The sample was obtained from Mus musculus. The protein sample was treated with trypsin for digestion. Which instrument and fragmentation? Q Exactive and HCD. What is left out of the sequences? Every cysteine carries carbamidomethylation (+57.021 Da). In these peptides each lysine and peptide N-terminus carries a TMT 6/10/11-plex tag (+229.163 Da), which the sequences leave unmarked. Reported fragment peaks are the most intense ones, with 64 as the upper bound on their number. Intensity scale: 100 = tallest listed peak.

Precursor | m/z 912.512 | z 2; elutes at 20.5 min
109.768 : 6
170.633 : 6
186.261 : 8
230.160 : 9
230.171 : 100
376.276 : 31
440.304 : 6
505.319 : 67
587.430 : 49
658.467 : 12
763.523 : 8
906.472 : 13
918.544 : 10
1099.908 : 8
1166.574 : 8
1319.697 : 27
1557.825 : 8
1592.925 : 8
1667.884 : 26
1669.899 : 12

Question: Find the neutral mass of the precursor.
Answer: Applying (m/z − 1.00728) × 2 yields 1823.009 Da.

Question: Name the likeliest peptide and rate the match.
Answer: KAMEGAGTDEK, probability 99%

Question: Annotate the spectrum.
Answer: {"230.171": "tag ion", "505.319": "y(2)", "587.430": "b(1)", "376.276": "y(1)", "1319.697": "b(9)", "906.472": "y(7)", "658.467": "b(2)", "918.544": "b(4)"}

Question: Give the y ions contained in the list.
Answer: y1, y2 and y7.

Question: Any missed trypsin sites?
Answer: 1 (after K1).

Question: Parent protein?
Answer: Annexin A6 (Anxa6, P14824), residues 446 to 456 (other genes whose proteins hold it: 1).

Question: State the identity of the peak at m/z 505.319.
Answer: mz=505.319; ion=y(2); description=the last 2 residues (EK), charge 1+